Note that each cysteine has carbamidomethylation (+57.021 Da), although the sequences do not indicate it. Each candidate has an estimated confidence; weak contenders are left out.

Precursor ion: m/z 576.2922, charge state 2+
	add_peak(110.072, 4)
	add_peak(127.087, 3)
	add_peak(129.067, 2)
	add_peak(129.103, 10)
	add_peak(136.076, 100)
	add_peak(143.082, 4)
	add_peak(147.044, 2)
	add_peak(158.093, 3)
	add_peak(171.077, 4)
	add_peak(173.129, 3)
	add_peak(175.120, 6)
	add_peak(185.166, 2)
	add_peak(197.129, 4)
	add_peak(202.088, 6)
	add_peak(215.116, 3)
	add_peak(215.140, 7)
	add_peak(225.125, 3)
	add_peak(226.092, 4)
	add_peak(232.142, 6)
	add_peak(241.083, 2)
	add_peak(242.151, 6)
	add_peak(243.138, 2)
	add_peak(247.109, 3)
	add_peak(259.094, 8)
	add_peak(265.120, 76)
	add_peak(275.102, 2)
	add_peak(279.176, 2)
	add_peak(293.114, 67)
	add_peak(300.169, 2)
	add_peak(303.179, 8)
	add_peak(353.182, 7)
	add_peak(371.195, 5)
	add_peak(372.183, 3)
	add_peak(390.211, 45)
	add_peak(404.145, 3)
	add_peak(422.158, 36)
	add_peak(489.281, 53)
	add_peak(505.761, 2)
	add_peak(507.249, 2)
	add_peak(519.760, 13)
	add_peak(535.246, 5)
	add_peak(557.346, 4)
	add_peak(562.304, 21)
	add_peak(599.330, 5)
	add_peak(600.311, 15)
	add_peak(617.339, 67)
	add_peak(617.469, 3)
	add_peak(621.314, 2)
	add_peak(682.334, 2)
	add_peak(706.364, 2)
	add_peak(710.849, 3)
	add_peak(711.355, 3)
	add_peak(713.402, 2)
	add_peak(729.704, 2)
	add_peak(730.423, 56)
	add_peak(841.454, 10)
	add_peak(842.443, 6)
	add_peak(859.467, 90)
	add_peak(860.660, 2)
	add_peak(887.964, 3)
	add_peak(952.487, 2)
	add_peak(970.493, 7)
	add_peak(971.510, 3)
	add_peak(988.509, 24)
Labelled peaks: 129.067: internal AG; 136.076: immonium Y; 158.093: y1-NH3; 175.120: y1; 215.116: y2-NH3; 232.142: y2; 241.083: internal EE-H2O; 242.151: internal LQ; 259.094: internal EE; 265.120: a2; 275.102: b2-H2O; 293.114: b2; 300.169: y6-H2O++; 303.179: y3; 353.182: internal ELQ-H2O; 371.195: internal ELQ; 390.211: y4; 404.145: b3-H2O; 422.158: b3; 489.281: y5; 507.249: a4; 535.246: b4; 599.330: y6-H2O; 600.311: y6-NH3; 617.339: y6; 713.402: y7-NH3; 730.423: y7; 841.454: y8-H2O; 842.443: y8-NH3; 859.467: y8; 970.493: y9-H2O; 988.509: y9
Suggested sequence: YEELQVSAGR [very strong]
Molecular formula: C49H78N14O18; Calculated monoisotopic mass: 1150.5619 Da; Precursor mass error: +6.9 ppm; Cleavages seen: 9 of 9; Neutral mass: 1150.570 Da

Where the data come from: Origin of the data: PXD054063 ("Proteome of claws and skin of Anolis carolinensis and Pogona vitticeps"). The study's record names Anolis carolinensis and Pogona vitticeps. The protein sample was treated with trypsin for digestion. Fragment spectra were generated by HCD and measured on Orbitrap Exploris 480.